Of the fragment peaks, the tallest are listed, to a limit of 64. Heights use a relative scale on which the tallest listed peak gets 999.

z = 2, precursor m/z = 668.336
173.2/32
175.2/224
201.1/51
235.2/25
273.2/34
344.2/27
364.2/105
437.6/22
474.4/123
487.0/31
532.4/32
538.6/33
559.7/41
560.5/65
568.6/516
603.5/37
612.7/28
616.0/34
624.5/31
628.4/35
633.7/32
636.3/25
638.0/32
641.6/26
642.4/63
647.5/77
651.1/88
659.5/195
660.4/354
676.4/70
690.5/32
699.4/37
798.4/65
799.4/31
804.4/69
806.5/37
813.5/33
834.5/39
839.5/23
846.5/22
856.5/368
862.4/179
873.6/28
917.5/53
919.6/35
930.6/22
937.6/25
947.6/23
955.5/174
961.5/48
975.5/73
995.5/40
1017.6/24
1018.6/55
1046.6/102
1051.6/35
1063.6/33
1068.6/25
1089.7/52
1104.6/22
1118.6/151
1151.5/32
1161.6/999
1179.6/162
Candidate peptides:
1. AEYVGRGELADR (confidence 99%)
Modifications: none | Molecular formula: C56H90N18O20 | Calculated monoisotopic mass: 1334.6579 Da | Intensity explained: 72% | Backbone bonds with an ion: 9 of 11 | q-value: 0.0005 | Precursor neutral mass: 1334.657 Da | Stretches of unproven order: A1-E2, G5-R6
Fragment assignments:
1161.6  b11
568.6  y10++
856.5  y8-NH3
660.4  y6
175.2  y1
659.5  p-H2O++
862.4  b8
955.5  y9-NH3
1118.6  y10-NH3
474.4  y4
364.2  b3
1046.6  b10
975.5  b9
676.4  b6
798.4  y7-H2O
642.4  y6-H2O
1018.6  a10
201.1  b2
834.5  a8
603.5  y5
273.2  y2-NH3
173.2  a2
873.6  y8
344.2  y3-NH3

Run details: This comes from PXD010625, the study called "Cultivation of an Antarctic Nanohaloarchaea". Sample details: run type: fraction series; organism: Candidatus Nanohaloarchaeum antarcticus with Halorubrum lacusprofundi (enrichment co-culture); material: cells (whole cell protein extract); extract: SDS-PAGE gel slice, in-gel trypsin digest; fraction: gel slice below 52 kDa. Digested with trypsin. The peptides were measured on Orbitrap Fusion Lumos. Fragment masses are of low resolution, good to about 0.5 m/z.